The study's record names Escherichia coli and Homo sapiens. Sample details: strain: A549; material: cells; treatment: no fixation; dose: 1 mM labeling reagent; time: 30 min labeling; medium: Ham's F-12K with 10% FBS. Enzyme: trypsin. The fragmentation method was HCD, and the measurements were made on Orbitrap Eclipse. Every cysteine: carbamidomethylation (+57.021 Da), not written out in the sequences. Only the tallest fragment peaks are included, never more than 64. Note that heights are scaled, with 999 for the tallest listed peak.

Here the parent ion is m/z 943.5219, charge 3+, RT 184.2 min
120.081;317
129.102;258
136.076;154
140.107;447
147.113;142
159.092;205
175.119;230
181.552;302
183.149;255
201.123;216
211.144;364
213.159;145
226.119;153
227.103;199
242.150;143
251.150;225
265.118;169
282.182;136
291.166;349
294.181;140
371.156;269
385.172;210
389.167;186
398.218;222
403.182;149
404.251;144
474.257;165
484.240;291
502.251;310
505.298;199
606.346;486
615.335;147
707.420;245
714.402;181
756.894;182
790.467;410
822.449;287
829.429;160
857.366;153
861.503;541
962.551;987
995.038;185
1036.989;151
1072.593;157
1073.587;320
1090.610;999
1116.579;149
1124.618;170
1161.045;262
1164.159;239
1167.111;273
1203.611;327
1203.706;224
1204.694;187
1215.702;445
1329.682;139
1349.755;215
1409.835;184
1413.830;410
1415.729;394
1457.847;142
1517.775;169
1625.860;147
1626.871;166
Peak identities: 147.113 [y1]; 291.166 [y3]; 404.251 [y4]; 505.298 [y5]; 606.346 [y6]; 790.467 [y7]; 861.503 [y8]; 962.551 [y9]; 1090.610 [y10]; 1413.830 [y13]; 707.420 [y13 2+]; 1164.159 [y21 2+]; 201.123 [b2]; 403.182 [b4]; 502.251 [b5]; 615.335 [b6]; 714.402 [b7]; 829.429 [b8]; 1415.729 [b13]; 756.894 [b14 2+]; 1625.860 [b15]; 129.102 [y1-H2O]; 1072.593 [y10-H2O]; 1073.587 [y10-NH3]; 1204.694 [y22-H2O 2+]; 385.172 [b4-H2O]; 484.240 [b5-H2O]; 474.257 [a5]; 183.149 [int PL-CO]; 211.144 [int PL]; 213.159 [int VL]; 227.103 [int EP]; 242.150 [int IQ]; 389.167 [int SDSV]; 1626.871 [b15 M+1]
Proposed sequence: ISDSVLVDIKDTEPLIQTAK(+56.03)TTLGSK - high
Formula: C124H214N30O44
Theoretical neutral mass: 2827.5430 Da
Precursor mass error: +0.3 ppm
Explained intensity: 61%
Bonds covered: 18 of 25
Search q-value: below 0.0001
Protein match: T-complex protein 1 subunit epsilon (CCT5, P48643)
Position in protein: 151-176
Organism: Homo sapiens
Order not shown by the fragments: I1-S2, D3-S4, I9-E13, G24-S25